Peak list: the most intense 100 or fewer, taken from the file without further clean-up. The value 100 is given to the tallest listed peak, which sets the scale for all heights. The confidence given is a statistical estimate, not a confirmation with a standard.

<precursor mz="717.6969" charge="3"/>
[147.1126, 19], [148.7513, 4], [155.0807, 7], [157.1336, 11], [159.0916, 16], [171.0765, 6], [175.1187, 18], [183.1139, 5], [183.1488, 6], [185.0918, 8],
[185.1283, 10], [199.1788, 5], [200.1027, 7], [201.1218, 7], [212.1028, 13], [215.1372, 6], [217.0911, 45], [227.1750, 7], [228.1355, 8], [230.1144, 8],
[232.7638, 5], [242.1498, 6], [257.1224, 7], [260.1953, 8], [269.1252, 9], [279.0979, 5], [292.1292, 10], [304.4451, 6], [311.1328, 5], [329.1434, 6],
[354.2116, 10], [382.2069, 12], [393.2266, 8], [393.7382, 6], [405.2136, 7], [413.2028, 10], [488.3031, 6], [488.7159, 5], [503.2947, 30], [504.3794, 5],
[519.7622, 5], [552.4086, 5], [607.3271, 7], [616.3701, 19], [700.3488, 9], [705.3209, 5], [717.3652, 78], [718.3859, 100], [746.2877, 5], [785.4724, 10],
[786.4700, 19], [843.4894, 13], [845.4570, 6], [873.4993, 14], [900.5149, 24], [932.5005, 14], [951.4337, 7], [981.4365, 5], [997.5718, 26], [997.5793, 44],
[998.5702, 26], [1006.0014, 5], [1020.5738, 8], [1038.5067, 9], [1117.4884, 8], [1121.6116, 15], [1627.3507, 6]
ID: YQLYDNEEVPGGGIITGIGR [0.90]
PTMs: none
Share of listed intensity explained: 25%
Species: Homo sapiens
Measured neutral mass: 2150.069 Da
Termini: one end was not made by the enzyme
What each peak is: 997.58 (y11) | 503.29 (y5) | 900.51 (y10) | 786.47 (y8) | 616.37 (y6) | 175.12 (y1) | 843.49 (y9) | 212.10 (PGG internal) | 382.21 (PGGGI internal) | 292.13 (b2) | 405.21 (b3) | 393.74 (y8++)

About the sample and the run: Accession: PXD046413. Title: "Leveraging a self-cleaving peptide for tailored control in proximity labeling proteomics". Taxonomy: Homo sapiens. Sample details: material: cells; extract: streptavidin pull-down of biotinylated proteins. The protease here was trypsin. Acquisition instrument: Q Exactive HF. Fragment m/z values are singly charged equivalents where a charge could be assigned, and as recorded otherwise.